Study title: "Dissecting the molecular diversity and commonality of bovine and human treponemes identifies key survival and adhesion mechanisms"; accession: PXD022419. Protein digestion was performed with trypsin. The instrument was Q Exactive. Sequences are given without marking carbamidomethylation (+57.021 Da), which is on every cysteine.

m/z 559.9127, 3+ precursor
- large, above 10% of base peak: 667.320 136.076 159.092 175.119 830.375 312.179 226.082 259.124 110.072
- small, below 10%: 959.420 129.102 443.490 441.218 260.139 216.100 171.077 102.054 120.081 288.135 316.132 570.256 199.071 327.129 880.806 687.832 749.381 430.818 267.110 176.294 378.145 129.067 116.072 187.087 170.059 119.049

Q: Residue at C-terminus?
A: R, that is, arginine.

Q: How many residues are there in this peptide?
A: It contains 13 residues.

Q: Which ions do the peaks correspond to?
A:
* 102.05 = a1
* 110.07 = immonium H
* 136.08 = immonium Y
* 159.09 = immonium W
* 175.12 = y1
* 216.10 = a2
* 226.08 = b2-H2O
* 260.14 = internal-TW-CO
* 267.11 = internal-EH
* 288.14 = internal-TW
* 312.18 = y2
* 327.13 = b3-H2O
* 441.22 = y3
* 570.26 = y4
* 667.32 = y5
* 830.38 = y6
* 959.42 = y7

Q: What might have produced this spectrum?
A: ENTSTWEYPEEHR (confidence 0.99)